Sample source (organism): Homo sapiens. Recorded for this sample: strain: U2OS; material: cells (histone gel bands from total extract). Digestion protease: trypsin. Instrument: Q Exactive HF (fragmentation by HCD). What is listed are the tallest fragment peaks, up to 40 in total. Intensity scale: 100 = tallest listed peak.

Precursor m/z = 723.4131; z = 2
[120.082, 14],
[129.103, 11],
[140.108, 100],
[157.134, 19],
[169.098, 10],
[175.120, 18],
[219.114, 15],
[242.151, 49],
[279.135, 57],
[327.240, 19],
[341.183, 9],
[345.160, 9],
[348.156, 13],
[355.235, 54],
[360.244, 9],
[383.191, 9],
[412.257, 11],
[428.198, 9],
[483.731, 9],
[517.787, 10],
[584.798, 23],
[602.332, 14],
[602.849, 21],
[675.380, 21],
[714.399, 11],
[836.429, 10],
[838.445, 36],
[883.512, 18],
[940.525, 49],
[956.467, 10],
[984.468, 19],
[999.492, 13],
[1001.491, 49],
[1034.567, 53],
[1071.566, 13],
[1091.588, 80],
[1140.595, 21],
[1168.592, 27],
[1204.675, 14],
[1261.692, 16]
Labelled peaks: 157.13: a1, 175.12: y1, 242.15: b2, 327.24: a3, 355.24: b3, 412.26: b4, 517.79: y9++, 675.38: y6, 714.40: p-H2O++, 838.45: y7, 1034.57: y9, 1091.59: y10, 1204.68: y11, 1261.69: y12
Shortlist:
  K[+56.0262]GIGPVYSSK[+56.0262]AAR, probability 90%
Modifications: propionylation on K1 and propionylation on K10
Calculated monoisotopic mass: 1444.8038 Da
Precursor error: +5.4 ppm
Intensity explained: 42%
Cleavages seen: 7 of 12
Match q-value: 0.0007
Protein match: Adenylosuccinate synthetase isozyme 2 (ADSS2, P30520)
Precursor neutral mass: 1444.812 Da
Residues whose order the peaks leave open: P5-V6, S8-A12